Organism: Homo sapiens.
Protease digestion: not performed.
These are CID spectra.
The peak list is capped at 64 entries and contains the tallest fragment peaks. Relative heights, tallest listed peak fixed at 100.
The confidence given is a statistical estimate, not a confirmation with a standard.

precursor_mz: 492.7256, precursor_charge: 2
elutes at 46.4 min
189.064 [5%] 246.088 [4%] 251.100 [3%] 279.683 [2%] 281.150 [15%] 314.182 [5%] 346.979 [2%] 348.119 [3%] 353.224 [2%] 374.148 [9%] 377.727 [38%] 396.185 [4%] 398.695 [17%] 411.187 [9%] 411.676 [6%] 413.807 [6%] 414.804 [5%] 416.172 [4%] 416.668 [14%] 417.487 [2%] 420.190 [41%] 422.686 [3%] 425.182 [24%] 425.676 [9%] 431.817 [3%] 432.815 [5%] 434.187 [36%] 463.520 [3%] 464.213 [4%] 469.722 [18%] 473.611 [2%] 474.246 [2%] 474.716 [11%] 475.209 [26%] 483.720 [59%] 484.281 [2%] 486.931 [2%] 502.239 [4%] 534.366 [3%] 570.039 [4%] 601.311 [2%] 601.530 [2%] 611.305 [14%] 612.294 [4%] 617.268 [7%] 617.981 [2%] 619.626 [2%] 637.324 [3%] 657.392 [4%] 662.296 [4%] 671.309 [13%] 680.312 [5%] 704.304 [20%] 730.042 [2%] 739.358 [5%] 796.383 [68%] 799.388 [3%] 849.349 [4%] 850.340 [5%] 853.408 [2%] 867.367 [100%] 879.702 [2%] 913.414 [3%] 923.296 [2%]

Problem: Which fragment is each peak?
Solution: y2 (281.15), y5 (611.31), y6 (739.36), y7 (796.38), y7^2 (398.70), y8^2 (464.21), b3 (246.09), b4 (374.15), b5 (502.24), b6 (617.27), b7 (704.30), b8 (867.37), b8^2 (434.19), b8-18 (849.35), b8-17 (850.34), b8-18^2 (425.18), b8-17^2 (425.68), a5 (474.25), p-18^2 (483.72), internal-GQK (314.18)

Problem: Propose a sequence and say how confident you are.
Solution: GMGQKDSYV (confidence 99%)

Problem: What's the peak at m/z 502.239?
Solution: The annotation at m/z 502.239 is b5, which stands for the first 5 residues (GMGQK), charge 1+.

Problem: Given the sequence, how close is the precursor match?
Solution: The theoretical m/z is 492.7264, which gives an error of -1.6 ppm.

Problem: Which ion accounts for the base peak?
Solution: Ion b8 is the peak at m/z 867.367: the first 8 residues (GMGQKDSY), charge 1+.

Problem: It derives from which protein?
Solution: Actin, cytoplasmic 2 (ACTG1, P63261), residues 46 to 54; it is shared, with other genes numbering 5.